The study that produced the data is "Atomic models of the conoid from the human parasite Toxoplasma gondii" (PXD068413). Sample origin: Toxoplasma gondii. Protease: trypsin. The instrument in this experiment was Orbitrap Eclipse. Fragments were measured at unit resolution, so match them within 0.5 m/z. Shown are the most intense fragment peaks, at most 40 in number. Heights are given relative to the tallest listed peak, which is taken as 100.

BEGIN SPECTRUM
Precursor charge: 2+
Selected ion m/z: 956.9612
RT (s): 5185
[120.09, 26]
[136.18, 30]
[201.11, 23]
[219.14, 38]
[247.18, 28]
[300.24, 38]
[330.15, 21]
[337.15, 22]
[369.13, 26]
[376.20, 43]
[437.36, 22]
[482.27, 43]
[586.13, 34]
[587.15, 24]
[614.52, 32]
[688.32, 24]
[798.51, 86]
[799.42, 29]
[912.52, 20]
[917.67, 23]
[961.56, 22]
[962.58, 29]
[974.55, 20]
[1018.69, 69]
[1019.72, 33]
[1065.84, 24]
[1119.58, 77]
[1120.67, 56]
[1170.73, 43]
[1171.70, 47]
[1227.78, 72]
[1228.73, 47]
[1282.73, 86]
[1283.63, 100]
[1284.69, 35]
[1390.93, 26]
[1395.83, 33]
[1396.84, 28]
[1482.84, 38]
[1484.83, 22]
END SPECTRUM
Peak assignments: {"798.51": "y6", "1282.73": "y10", "1119.58": "y9", "1018.69": "y8", "1120.67": "y9 13C", "300.24": "b3", "1482.84": "y12", "1395.83": "y11", "1019.72": "y8 13C", "136.18": "Y immonium", "799.42": "y6 13C", "1396.84": "y11 13C", "961.56": "y7", "437.36": "y3"}
Rank 1: EGIMSLYTGYPTYYVR
Confidence in the match: 0.99
Chemical formula: C89H129N19O26S; From protein: 2-oxoglutarate/malate translocase OMT (OMT, A0A125YNC4); Protein positions: 283-298; Measured neutral mass: 1911.908 Da; Residues the ladder does not order: E1-I3, P11-Y13, Y14-R16